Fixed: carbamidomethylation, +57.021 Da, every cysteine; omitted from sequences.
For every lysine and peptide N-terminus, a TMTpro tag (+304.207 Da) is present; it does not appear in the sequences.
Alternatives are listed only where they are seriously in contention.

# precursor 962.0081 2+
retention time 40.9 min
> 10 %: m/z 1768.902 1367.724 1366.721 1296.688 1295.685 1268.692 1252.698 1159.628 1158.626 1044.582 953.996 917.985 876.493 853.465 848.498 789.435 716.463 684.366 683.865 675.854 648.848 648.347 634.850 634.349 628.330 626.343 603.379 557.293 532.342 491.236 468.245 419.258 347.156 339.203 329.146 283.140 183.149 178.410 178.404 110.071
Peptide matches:
#1 NLALCPANHAPLQEA, probability 99%
Modified residues: only the fixed ones
Molecular formula: C77[13C]7H136N22[15N]2O25S
Theoretical neutral mass: 1922.0005 Da
Precursor error: +0.6 ppm
Share of listed intensity explained: 59%
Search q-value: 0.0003
Precursor neutral mass: 1922.002 Da
Ions assigned:
ion	m/z
imm(H)	110.071
internal-PAN	283.140
y(3)-H2O	329.146
internal-PLQ	339.203
y(3)	347.156
b(1)	419.258
internal-PLQE	468.245
internal-PANHA	491.236
b(2)	532.342
y(5)	557.293
b(3)	603.379
y(6)	628.330
b(9)^2+	648.347
b(10)^2+	683.865
b(4)	716.463
a(5)	848.498
b(5)	876.493
b(7)	1044.582
b(8)	1158.626
b(8) M+1	1159.628
b(9)	1295.685
b(10)	1366.721

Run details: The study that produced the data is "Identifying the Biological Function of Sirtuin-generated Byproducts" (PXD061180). Sample: Homo sapiens. Sample conditions: strain: HCT116; material: cell lysate; extract: soluble fraction after 48-58 °C heat gradient; multiplexed treatments: water control, O-acetyl-ADP-ribose, ADP-ribose, nicotinamide, NAD, AMP (1 mM each). Digestion: trypsin. These are HCD spectra acquired on Orbitrap Fusion Lumos.